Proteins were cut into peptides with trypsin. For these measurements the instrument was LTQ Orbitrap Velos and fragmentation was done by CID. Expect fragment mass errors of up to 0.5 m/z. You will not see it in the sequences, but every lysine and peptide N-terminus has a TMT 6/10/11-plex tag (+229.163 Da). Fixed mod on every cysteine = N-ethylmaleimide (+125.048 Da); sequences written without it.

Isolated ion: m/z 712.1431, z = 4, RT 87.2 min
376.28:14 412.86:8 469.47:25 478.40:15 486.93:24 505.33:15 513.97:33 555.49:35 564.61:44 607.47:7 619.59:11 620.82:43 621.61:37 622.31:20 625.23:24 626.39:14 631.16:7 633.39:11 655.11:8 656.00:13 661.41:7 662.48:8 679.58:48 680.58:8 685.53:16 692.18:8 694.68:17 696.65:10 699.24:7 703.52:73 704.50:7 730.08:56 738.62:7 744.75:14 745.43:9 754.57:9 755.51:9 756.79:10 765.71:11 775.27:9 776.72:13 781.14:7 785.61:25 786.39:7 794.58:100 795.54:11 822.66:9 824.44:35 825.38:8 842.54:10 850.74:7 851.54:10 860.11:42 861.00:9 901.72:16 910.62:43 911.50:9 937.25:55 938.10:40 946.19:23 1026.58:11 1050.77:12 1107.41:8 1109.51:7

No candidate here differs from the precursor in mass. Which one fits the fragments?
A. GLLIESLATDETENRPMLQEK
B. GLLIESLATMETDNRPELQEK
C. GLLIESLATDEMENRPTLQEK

B, that is, GLLIESLATMETDNRPELQEK.

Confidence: 0.99
Explained peaks: 376.28 -> y1, 505.33 -> y2, 633.39 -> y3, 679.58 -> y9++, 730.08 -> y10++, 794.58 -> y11++, 860.11 -> y12++, 910.62 -> y13++, 607.47 -> y13+++, 946.19 -> y14++, 631.16 -> y14+++, 842.54 -> b6, 1026.58 -> b8, 694.68 -> b11++, 1050.77 -> b17++, 1107.41 -> b18++, 620.82 -> b10-H2O++, 685.53 -> b11-H2O++, 486.93 -> y6++ or y10+++